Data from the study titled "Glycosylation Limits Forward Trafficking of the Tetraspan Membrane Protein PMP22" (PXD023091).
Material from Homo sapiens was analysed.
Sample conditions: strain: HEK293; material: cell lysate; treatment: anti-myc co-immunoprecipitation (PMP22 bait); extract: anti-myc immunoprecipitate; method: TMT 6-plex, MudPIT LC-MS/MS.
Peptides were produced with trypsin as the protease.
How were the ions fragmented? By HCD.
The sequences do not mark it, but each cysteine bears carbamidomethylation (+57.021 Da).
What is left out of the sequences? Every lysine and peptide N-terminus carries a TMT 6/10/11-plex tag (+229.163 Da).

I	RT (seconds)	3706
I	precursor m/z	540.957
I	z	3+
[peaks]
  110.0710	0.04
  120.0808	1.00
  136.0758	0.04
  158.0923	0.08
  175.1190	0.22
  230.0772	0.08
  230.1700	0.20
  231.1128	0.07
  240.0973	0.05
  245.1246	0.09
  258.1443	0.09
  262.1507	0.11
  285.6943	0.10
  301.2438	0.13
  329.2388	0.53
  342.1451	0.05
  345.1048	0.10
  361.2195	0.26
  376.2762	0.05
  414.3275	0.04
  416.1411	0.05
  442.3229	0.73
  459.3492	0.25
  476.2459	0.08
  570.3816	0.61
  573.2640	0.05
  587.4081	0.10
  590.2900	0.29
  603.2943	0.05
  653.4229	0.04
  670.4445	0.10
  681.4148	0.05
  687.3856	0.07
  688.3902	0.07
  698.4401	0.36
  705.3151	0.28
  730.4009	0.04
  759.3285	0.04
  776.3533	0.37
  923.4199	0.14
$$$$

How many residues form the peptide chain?
12 residues long.

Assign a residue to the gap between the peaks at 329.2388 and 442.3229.
Subtraction gives 113.0841, which matches the residue mass of leucine or isoleucine (L/I) (113.0841).

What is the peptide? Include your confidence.
VLQQFADNDVSR
Assignment confidence: 0.99

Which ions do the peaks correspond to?
imm(F) 120.0808, y1-NH3 158.0923, y1 175.1190, internal DN 230.0772, cleaved tag 230.1700, y2-NH3 245.1246, y2 262.1507, a1 301.2438, b1 329.2388, internal DND 345.1048, y3 361.2195, a2 414.3275, internal ADND 416.1411, b2 442.3229, y4 476.2459, b3 570.3816, y5-NH3 573.2640, y5 590.2900, a4 670.4445, b4-NH3 681.4148, b4 698.4401, y6 705.3151, y7-NH3 759.3285, y7 776.3533, y8 923.4199

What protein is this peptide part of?
Peroxisomal multifunctional enzyme type 2 (HSD17B4, P51659), residues 544 to 555.